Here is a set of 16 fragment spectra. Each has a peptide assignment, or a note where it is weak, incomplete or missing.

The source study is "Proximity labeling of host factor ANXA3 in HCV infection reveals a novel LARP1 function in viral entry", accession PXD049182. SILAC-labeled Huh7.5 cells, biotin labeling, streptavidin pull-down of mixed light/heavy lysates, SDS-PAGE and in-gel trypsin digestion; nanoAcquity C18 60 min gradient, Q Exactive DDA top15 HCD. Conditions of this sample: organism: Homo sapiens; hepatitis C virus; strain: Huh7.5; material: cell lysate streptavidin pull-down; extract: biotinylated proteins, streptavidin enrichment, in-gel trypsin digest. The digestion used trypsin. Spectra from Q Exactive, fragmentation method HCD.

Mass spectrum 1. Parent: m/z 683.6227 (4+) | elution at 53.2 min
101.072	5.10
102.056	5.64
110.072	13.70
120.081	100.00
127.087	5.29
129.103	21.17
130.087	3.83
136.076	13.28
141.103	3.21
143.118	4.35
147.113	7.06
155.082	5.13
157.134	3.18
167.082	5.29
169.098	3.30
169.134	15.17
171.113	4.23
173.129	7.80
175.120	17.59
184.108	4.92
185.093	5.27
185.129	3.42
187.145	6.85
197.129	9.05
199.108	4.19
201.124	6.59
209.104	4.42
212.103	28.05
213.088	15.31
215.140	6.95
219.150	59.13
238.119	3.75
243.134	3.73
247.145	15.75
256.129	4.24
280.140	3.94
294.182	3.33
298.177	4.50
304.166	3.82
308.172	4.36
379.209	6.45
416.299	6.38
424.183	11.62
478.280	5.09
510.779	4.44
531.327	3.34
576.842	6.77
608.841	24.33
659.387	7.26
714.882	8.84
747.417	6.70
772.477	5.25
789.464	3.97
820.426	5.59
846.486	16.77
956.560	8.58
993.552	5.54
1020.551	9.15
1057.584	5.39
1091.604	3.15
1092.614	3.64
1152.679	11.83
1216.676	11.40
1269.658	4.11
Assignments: 175.12: y1; 416.30: y3; 531.33: y4; 659.39: y5; 772.48: y6; 1020.55: y8; 510.78: y8^2+; 1216.68: y10; 608.84: y10^2+; 714.88: y12^2+; 820.43: y14^2+; 247.15: b2; 304.17: b3; 993.55: b10; 1092.61: b11; 956.56: y8-64; 1152.68: y10-64; 576.84: y10-64^2+; 219.15: a2; 127.09: internal-GP-28; 143.12: internal-VA-28; 155.08: internal-GP; 169.13: internal-VP-28; 171.11: internal-VA; 173.13: internal-VT-28; 184.11: internal-PN-28; 185.09: internal-PD-28; 187.15: internal-TI-28; 197.13: internal-VP; 199.11: internal-PT; 201.12: internal-VT; 209.10: internal-AH; 212.10: internal-PN; 213.09: internal-PD; 215.14: internal-TI; 238.12: internal-GPT-18; 256.13: internal-GPT; 280.14: internal-AHA; 298.18: internal-PVT; 308.17: internal-VAH; 379.21: internal-VAHA; 424.18: internal-PNPD; 101.07: immonium Q; 110.07: immonium H; 120.08: immonium F
Possible identities:
1. VFGPTIVAHAVPNPDPVTM[Oxidation]LQDIKR, probability 99%
Mass error: +3.3 ppm; Cleavages seen: 12 of 24; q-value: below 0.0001

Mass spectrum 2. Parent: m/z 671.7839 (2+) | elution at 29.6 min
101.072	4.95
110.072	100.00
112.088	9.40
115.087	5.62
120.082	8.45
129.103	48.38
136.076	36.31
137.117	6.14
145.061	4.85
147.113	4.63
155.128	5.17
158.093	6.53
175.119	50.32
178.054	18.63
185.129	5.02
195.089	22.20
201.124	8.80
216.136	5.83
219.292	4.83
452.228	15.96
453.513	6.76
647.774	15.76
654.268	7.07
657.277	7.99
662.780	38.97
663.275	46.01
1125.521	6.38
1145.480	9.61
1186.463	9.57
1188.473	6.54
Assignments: 175.12: y1; 452.23: y3; 158.09: y1-17; 662.78: p-18^2+; 663.28: p-17^2+; 112.09: immonium R-17; 136.08: immonium Y
Possible identities:
1. KEYC[Carbamidomethyl]M[Oxidation]YYNR, probability 90%
Mass error: +3.8 ppm; Cleavages seen: 2 of 8; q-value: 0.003

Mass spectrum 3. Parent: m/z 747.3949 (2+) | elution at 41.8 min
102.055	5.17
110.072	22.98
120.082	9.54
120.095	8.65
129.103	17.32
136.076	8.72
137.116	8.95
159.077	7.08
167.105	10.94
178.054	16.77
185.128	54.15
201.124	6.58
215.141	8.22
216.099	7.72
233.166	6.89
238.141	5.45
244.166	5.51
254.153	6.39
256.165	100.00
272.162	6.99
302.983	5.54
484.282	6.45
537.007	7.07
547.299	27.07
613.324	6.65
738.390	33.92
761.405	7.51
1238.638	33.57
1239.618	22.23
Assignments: 1238.64: y11; 185.13: b2; 256.17: b3; 738.39: p-18^2+; 120.08: immonium F
Possible identities:
1. ALAALDAFALNM[Oxidation]TR, probability 60%
2. another sequence or form, probability 40%

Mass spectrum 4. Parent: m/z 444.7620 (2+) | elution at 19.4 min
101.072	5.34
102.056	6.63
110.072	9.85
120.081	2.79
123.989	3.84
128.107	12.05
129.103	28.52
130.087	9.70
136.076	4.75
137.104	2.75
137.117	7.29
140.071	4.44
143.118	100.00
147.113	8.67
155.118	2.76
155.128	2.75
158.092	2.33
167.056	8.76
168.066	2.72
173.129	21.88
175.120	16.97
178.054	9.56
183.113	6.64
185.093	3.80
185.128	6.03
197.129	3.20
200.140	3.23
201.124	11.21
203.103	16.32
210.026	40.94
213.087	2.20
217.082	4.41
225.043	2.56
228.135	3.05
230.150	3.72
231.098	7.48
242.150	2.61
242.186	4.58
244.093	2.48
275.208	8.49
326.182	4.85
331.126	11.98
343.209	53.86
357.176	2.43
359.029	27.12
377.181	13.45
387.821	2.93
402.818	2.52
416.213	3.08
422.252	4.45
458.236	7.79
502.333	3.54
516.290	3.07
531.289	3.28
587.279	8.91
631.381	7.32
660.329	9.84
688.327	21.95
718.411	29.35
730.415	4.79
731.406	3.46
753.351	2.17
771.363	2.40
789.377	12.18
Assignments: 147.11: y1; 275.21: y2; 631.38: y5; 718.41: y6; 129.10: y1-18; 130.09: y1-17; 143.12: a2; 230.15: a3; 331.13: internal-SDQ; 357.18: internal-DQL; 101.07: immonium Q
Possible identities:
1. AVSDQLKK, probability 75%
2. another sequence or form, probability 25%

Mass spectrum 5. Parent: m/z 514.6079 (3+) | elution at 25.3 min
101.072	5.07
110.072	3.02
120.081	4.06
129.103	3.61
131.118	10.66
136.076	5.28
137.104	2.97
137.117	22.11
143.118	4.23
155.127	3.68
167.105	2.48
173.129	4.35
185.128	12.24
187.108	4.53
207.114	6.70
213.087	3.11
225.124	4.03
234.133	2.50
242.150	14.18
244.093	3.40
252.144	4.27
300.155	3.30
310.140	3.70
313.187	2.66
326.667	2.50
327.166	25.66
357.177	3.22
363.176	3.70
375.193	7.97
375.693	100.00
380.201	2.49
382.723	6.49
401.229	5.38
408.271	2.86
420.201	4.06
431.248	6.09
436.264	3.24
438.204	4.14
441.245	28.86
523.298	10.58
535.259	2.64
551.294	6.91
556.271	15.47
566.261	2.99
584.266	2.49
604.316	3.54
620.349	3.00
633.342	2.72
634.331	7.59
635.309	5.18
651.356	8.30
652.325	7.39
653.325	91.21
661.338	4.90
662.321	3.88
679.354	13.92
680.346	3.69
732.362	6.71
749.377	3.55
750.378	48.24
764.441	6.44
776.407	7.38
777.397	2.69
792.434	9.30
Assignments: 792.43: y6; 300.16: b3; 750.38: b7; 375.69: b7^2+; 129.10: y1-18; 732.36: b7-18; 143.12: a2; 110.07: immonium H
Possible identities:
1. VAEIEHAEKEKMK, probability 25%
2. another sequence or form, probability 75%

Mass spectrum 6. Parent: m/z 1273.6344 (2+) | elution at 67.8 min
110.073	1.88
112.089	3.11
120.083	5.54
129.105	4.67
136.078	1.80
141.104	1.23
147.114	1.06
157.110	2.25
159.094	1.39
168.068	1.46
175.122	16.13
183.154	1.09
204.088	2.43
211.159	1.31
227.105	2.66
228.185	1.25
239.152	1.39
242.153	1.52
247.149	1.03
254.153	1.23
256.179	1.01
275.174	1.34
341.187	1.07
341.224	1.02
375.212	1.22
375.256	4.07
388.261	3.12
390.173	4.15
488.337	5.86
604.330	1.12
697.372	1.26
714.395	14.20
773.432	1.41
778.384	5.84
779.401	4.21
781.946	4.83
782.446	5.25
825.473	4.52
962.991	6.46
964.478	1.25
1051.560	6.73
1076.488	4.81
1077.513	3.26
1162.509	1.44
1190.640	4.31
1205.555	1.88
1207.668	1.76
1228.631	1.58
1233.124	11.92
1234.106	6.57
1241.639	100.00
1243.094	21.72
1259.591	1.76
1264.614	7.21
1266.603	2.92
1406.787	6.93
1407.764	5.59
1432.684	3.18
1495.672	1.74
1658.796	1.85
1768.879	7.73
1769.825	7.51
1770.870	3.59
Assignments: 175.12: y1; 825.47: y6; 1051.56: y8; 1406.79: y11; 1768.88: y14; 256.18: b2; 778.38: b6; 1495.67: b12; 157.11: y1-18; 239.15: b2-17; 1076.49: b9-64; 228.19: a2; 375.26: a3; 1241.64: p-64^2+; 1264.61: p-18^2+; 390.17: internal-PEY; 112.09: immonium R-17; 120.08: immonium F; 136.08: immonium Y
Possible identities:
1. RVFIM[Oxidation]DSC[Carbamidomethyl]DELIPEYLNFIR, probability 90%
Mass error: +7.7 ppm; Cleavages seen: 6 of 19; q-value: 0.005

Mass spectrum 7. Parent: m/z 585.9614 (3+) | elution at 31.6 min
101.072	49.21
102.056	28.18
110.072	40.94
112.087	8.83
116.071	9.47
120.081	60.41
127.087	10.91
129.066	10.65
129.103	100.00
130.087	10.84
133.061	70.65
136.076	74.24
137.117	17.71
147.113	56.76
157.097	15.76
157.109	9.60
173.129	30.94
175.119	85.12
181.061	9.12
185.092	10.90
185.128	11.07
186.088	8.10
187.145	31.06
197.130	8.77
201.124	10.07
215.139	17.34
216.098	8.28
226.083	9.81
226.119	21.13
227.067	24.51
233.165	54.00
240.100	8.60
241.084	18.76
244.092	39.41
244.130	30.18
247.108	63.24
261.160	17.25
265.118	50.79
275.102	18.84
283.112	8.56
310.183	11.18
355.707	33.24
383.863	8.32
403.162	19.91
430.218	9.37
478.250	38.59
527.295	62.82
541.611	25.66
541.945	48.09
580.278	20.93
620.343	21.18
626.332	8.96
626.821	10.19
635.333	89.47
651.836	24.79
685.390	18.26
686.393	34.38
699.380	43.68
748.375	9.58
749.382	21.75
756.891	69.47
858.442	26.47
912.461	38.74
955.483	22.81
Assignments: 175.12: y1; 355.71: y5^2+; 527.30: y8^2+; 635.33: y10^2+; 699.38: y11^2+; 756.89: y12^2+; 244.09: b2; 157.11: y1-18; 626.33: y10-18^2+; 626.82: y10-17^2+; 748.38: y12-17^2+; 226.08: b2-18; 227.07: b2-17; 216.10: a2; 101.07: immonium Q; 102.06: immonium E; 110.07: immonium H; 112.09: immonium R-17
Possible identities:
1. DQDKTDTLEHELRR, probability 90%
Mass error: +4.3 ppm; Cleavages seen: 6 of 13; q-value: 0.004

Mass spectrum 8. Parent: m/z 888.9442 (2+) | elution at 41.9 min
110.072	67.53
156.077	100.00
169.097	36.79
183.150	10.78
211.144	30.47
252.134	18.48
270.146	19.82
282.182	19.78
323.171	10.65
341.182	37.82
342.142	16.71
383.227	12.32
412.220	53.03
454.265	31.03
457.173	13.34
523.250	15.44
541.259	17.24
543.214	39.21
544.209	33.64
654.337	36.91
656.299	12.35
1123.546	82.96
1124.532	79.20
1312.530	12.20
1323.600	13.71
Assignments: 156.08: y1; 342.14: y3; 543.21: y5; 656.30: y6; 1123.55: y11; 1323.60: y13; 211.14: b2; 282.18: b3; 383.23: b4; 454.27: b5; 654.34: b7; 183.15: a2; 169.10: internal-PA; 252.13: internal-PAT-18; 270.15: internal-PAT; 341.18: internal-PATA; 412.22: internal-PATAA; 541.26: internal-PATAAE; 110.07: immonium H
Possible identities:
1. LPATAAEPEAAVISNGEH, probability 99%
Mass error: +2.7 ppm; Cleavages seen: 9 of 17; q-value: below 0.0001

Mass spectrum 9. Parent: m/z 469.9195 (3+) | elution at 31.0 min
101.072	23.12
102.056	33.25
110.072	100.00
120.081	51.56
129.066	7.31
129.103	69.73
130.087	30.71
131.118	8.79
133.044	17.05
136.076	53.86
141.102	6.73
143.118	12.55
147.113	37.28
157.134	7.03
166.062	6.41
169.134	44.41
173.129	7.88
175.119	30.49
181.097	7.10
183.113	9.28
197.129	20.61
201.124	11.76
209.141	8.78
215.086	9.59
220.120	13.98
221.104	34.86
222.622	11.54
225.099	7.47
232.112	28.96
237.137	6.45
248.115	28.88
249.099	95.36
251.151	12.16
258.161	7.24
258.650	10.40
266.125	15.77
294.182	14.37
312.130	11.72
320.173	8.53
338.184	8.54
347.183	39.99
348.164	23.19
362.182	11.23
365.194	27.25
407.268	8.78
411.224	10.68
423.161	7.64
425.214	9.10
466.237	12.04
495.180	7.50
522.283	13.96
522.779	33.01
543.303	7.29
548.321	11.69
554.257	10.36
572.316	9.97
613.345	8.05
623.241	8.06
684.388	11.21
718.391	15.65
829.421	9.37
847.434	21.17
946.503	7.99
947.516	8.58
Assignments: 147.11: y1; 294.18: y2; 407.27: y3; 718.39: y6; 847.43: y7; 946.50: y8; 522.28: y9^2+; 266.13: b2; 365.19: b3; 129.10: y1-18; 130.09: y1-17; 613.35: y5-18; 829.42: y7-18; 248.12: b2-18; 249.10: b2-17; 347.18: b3-18; 348.16: b3-17; 222.62: b4-18^2+; 543.30: b5-18; 101.07: a1; 169.13: internal-VP-28; 197.13: internal-VP; 209.14: internal-HV-28; 225.10: internal-SH; 237.14: internal-HV; 251.15: internal-HL; 312.13: internal-SSH; 320.17: internal-SHL-18; 338.18: internal-SHL; 425.21: internal-SSHL; 102.06: immonium E; 110.07: immonium H; 120.08: immonium F
Possible identities:
1. QHVPVESSHLFK, probability 99%
Mass error: +4.3 ppm; Cleavages seen: 8 of 11; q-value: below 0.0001

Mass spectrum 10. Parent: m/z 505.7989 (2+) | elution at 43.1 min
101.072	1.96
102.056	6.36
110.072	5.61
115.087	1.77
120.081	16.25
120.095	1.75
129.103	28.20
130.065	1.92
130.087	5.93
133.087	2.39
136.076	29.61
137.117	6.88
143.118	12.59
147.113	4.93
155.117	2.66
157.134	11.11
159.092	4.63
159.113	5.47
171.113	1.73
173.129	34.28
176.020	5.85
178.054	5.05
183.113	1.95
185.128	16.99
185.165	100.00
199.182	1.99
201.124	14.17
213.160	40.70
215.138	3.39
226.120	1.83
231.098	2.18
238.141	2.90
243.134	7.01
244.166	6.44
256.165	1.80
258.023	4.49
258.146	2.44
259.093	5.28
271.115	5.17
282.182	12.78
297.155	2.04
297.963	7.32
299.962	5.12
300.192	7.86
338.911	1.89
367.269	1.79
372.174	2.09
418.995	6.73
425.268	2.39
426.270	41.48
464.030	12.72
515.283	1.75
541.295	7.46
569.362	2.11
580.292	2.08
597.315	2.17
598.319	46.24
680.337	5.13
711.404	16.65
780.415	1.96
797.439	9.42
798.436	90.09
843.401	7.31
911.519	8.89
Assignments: 147.11: y1; 244.17: y2; 798.44: y7; 911.52: y8; 213.16: b2; 129.10: y1-18; 130.09: y1-17; 185.17: a2; 101.07: immonium Q; 102.06: immonium E
Possible identities:
1. VLELQSPPK, probability 95%
Mass error: +2.4 ppm; Cleavages seen: 4 of 8; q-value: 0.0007

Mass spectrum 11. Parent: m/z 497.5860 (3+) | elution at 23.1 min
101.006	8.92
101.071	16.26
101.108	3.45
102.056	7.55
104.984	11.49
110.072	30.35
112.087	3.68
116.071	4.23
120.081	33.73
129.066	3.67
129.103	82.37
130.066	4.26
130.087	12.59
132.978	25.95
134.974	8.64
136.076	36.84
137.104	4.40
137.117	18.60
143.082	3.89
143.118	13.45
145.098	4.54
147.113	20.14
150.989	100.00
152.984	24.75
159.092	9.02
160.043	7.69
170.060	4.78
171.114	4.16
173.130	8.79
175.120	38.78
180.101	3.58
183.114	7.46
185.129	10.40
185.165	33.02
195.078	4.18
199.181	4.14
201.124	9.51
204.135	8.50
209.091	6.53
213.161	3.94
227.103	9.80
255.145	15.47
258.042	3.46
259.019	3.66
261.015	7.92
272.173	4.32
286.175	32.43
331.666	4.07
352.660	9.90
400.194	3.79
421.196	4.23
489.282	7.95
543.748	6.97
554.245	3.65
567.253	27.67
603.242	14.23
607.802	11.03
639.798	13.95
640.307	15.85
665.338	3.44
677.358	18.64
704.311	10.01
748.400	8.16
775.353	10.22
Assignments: 175.12: y1; 567.25: y4; 704.31: y5; 352.66: y5^2+; 775.35: y6; 639.80: y10^2+; 213.16: b2; 607.80: y10-64^2+; 185.17: a2; 101.11: immonium K; 102.06: immonium E; 110.07: immonium H; 112.09: immonium R-17; 136.08: immonium Y
Possible identities:
1. VLKEM[Oxidation]VAHNYDR, probability 90%
Mass error: +1.0 ppm; Cleavages seen: 5 of 11; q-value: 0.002

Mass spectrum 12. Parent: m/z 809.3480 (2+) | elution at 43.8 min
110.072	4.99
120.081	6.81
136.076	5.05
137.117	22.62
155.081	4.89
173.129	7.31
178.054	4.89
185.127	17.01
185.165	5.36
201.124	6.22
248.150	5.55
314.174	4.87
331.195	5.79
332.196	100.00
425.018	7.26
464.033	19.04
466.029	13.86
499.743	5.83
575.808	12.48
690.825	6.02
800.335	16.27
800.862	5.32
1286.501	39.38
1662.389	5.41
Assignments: 332.20: y4; 1286.50: b13; 800.34: p-18^2+; 155.08: internal-PG
Possible identities:
1. EADAGETEEPGAEGAGK, probability 60%
2. another sequence or form, probability 40%

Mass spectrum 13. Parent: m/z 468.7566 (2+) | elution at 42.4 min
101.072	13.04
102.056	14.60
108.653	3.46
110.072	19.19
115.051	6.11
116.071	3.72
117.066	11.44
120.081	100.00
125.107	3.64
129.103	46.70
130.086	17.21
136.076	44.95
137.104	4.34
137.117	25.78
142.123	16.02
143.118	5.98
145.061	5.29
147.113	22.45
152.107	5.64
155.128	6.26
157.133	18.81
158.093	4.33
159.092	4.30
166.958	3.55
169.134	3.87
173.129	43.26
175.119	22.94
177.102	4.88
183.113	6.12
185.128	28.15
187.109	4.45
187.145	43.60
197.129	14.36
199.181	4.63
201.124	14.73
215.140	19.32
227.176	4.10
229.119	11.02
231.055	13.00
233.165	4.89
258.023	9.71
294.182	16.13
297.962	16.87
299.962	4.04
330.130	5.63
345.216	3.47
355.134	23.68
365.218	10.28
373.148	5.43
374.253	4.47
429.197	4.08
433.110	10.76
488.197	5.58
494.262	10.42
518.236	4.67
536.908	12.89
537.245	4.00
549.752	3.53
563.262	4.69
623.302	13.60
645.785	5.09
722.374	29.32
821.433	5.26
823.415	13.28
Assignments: 147.11: y1; 294.18: y2; 365.22: y3; 494.26: y4; 623.30: y5; 722.37: y6; 823.42: y7; 215.14: b2; 129.10: y1-18; 130.09: y1-17; 197.13: b2-18; 187.15: a2; 330.13: internal-EEA; 429.20: internal-VEEA; 102.06: immonium E; 120.08: immonium F
Possible identities:
1. LTVEEAFK, probability 99%
Mass error: +2.4 ppm; Cleavages seen: 7 of 7; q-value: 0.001

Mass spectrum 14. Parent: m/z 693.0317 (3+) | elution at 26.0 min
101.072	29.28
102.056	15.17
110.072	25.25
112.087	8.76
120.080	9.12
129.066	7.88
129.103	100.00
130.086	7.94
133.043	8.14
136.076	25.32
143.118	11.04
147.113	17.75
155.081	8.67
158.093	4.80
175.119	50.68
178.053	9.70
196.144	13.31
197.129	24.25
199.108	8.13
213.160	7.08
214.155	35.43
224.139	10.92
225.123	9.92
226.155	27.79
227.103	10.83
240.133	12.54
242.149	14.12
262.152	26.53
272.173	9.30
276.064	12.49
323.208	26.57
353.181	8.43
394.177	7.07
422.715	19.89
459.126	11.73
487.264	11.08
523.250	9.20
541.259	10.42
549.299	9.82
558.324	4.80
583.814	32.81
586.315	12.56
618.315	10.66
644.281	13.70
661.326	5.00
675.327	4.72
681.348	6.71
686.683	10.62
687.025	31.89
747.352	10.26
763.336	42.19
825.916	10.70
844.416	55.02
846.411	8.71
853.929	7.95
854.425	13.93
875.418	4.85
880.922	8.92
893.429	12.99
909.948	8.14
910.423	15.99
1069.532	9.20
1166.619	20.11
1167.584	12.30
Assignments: -
Possible identities: not identified

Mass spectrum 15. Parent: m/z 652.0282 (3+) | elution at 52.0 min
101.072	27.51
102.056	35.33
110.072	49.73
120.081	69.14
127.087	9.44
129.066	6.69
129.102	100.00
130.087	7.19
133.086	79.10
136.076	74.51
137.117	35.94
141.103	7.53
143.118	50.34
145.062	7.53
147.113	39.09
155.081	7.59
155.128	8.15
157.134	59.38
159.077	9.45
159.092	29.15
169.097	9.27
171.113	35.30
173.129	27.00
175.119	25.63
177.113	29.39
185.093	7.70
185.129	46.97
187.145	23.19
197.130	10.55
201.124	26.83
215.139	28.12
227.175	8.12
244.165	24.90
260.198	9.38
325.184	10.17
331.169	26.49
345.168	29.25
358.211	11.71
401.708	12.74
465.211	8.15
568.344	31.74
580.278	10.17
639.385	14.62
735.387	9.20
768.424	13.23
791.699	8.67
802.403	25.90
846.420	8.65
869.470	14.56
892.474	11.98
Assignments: -
Possible identities: unknown

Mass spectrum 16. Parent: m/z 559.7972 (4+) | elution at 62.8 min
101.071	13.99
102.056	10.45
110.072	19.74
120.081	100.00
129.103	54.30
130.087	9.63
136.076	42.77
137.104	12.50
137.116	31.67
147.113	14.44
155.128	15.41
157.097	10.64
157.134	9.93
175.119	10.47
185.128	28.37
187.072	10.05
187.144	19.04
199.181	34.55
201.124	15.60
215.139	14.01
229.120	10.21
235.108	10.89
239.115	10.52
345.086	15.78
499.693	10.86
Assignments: -
Possible identities: no confident match